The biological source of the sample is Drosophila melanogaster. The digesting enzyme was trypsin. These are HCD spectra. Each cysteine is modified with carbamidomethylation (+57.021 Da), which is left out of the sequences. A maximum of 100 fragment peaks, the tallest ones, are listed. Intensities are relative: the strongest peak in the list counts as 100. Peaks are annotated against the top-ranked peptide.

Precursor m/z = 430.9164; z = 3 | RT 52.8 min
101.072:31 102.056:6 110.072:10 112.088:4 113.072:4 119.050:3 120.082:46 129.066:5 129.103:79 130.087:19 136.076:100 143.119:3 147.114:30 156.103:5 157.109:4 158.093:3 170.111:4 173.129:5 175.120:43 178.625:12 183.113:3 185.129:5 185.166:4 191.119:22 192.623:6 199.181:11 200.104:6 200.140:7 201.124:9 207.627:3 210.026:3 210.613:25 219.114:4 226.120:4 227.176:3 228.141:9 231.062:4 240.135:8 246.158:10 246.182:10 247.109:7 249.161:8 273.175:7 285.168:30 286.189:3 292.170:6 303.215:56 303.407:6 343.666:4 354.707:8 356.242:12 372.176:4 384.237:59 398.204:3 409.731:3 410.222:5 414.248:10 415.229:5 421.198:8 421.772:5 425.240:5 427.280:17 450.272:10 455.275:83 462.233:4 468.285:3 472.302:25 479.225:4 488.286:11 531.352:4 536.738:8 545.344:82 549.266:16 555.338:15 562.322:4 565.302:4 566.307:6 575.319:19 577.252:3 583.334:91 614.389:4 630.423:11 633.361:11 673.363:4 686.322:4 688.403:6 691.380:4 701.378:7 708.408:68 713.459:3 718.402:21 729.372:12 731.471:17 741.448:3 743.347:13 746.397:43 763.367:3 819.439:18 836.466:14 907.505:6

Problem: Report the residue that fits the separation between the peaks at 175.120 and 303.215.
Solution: The match is lysine (K): gap 128.095, residue mass 128.095.

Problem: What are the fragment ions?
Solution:
175.120  y1 +R
303.215  y2 +K
545.344  y4 +IE
273.175  y4^2+
708.408  y5 +Y
354.707  y5^2+
836.466  y6 +Q
907.505  y7 +A
285.168  b2 +RQ
384.237  b3 +V
192.623  b3^2+
455.275  b4 +A
228.141  b4^2+
583.334  b5 +Q
292.170  b5^2+
746.397  b6 +Y
157.109  y1-H2O
158.093  y1-NH3
286.189  y2-NH3
414.248  y3-H2O
415.229  y3-NH3
207.627  y3-H2O^2+
691.380  y5-NH3
819.439  y6-NH3
409.731  y6-H2O^2+
410.222  y6-NH3^2+
566.307  b5-NH3
729.372  b6-NH3
356.242  a3
427.280  a4
555.338  a5
718.402  a6
425.240  precursor-NH3^3+
200.104  AQ internal
462.233  VAQY internal
101.072  imm(Q)
102.056  imm(E)
112.088  imm(R-NH3)
136.076  imm(Y)

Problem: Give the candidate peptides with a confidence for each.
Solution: RQVAQYIEKR 0.99

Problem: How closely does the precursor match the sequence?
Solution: Error +5.4 ppm vs. calculated m/z 430.9141.